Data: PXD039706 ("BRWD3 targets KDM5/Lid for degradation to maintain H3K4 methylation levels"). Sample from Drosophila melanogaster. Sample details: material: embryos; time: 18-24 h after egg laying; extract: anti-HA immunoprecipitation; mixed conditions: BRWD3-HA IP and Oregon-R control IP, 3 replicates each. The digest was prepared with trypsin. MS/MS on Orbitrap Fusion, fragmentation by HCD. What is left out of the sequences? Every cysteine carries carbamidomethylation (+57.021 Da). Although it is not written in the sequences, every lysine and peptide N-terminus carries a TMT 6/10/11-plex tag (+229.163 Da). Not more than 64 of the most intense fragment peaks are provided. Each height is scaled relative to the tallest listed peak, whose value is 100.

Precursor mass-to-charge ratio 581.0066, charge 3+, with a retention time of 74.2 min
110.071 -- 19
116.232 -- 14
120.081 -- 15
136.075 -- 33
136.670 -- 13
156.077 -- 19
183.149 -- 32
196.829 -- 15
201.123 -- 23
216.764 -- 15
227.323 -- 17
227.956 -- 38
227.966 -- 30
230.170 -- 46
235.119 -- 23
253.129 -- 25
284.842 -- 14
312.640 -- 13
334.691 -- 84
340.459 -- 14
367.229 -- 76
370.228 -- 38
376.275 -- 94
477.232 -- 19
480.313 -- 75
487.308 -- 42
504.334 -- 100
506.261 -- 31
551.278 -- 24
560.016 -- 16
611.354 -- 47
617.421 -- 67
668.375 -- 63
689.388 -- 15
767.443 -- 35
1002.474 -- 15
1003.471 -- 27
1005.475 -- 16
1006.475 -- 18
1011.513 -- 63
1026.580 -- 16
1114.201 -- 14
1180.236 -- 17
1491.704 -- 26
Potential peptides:
1) HLMGVEDLLQK (near certain, 99%)
Molecular formula: C72[13C]8H135N17[15N]2O21S; Monoisotopic mass: 1740.0010 Da; Matched intensity: 58%; Backbone bonds with an ion: 9 of 10; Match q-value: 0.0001; From protein: Spectrin beta chain (beta-Spec, Q00963); Residues: 555-565; Precursor neutral mass: 1739.998 Da; Stretches of unproven order: E6-D7
Matched peaks: imm H = 110.07, intact tag = 230.17, b4^2+ = 334.69, b1 = 367.23, y1 = 376.28, b2 = 480.31, y2-17 = 487.31, y2 = 504.33, b7^2+ = 506.26, b3 = 611.35, y3 = 617.42, b4 = 668.38, b5 = 767.44, b7 = 1011.51